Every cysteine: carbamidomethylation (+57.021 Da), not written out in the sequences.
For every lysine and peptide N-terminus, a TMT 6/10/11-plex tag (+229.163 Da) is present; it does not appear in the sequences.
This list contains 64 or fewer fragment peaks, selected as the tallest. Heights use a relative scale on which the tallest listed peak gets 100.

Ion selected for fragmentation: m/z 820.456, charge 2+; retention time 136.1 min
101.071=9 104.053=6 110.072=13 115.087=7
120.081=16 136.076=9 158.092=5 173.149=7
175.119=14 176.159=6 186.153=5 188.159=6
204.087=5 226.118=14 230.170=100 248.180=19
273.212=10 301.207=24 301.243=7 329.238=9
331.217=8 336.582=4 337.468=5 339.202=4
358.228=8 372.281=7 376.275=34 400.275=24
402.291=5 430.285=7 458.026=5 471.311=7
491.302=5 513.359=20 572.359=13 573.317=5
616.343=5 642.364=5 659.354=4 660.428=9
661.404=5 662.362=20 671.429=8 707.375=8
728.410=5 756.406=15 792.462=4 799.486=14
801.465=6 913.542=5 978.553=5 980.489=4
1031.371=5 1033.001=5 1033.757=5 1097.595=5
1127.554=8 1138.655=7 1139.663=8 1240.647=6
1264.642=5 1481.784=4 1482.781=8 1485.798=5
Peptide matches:
- AVLFCLSEDK (prob. 99%)
Modified residues: only the fixed ones; Chemical formula: C68[13C]8H124N14[15N]2O21S; Intensity explained: 44%; Backbone bonds with an ion: 7 of 9; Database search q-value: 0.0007; From protein: Cofilin-1 (Cfl1, P18760); Location: 35-44; Taxon: Mus musculus; Measured neutral mass: 1638.897 Da; Order not fixed by the main ion series: C5-L6, S7-E8
Ion assignments: 376.275 -> y1 | 491.302 -> y2 | 707.375 -> y4 | 980.489 -> y6 | 1127.554 -> y7 | 1240.647 -> y8 | 301.207 -> b1 | 400.275 -> b2 | 513.359 -> b3 | 660.428 -> b4 | 1264.642 -> b9 | 273.212 -> a1 | 372.281 -> a2 | 120.081 -> immonium F | 230.170 -> intact tag

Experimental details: The biological source of the sample is Mus musculus. Sample details: material: primary lung fibroblasts; tmt channels: control, hypoosmotic, hyperosmotic, low temperature, high temperature (duplicates) mixed in one run. The peptides result from digestion with trypsin. Recorded with HCD fragmentation (instrument: Q Exactive).